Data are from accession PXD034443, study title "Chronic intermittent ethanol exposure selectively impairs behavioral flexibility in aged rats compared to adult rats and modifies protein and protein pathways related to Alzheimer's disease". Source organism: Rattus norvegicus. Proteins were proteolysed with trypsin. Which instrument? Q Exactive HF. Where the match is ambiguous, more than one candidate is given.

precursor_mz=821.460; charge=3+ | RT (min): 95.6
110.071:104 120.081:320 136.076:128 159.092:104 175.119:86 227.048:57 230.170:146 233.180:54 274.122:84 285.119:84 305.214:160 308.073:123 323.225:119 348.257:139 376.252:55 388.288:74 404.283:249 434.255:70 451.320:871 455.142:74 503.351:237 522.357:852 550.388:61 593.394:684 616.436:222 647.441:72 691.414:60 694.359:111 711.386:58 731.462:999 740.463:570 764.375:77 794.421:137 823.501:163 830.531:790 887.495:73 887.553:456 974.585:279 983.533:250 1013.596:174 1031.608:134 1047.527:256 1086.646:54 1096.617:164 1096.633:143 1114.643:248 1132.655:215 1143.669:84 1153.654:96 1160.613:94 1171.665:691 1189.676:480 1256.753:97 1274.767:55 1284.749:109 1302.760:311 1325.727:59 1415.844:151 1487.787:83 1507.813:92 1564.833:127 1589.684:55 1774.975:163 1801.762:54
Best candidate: (+304.21)-VVLDVGSGTGILC(+57.02)M(+15.99)FAAK(+304.21)
How sure: confident, 99%
Mods: a TMTpro tag on the N-terminus, carbamidomethylation on C13, oxidation on M14 and a TMTpro tag on K18
Theoretical neutral mass: 2461.3570 Da
Explained intensity: 78%
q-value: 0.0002
Precursor neutral mass: 2461.358 Da
Order taken from the database: none
Assigned peaks:
120.081 → Imm-F
274.122 → internal LC(+57.02)
305.214 → tag ion
308.073 → internal C(+57.02)M(+15.99)
404.283 → b1
451.320 → y1
455.142 → internal C(+57.02)M(+15.99)F
503.351 → b2
522.357 → y2
593.394 → y3
616.436 → b3
731.462 → b4
740.463 → y4
823.501 → y5-CH4SO
830.531 → b5
887.495 → y5
887.553 → b6
974.585 → b7
983.533 → y6-CH4SO
1013.596 → b8-H2O
1031.608 → b8
1047.527 → y6
1096.617 → y7-CH4SO
1114.643 → b9-H2O
1132.655 → b9
1160.613 → y7
1171.665 → b10-H2O
1189.676 → b10
1274.767 → a11
1284.749 → b11-H2O
1302.760 → b11
1415.844 → b12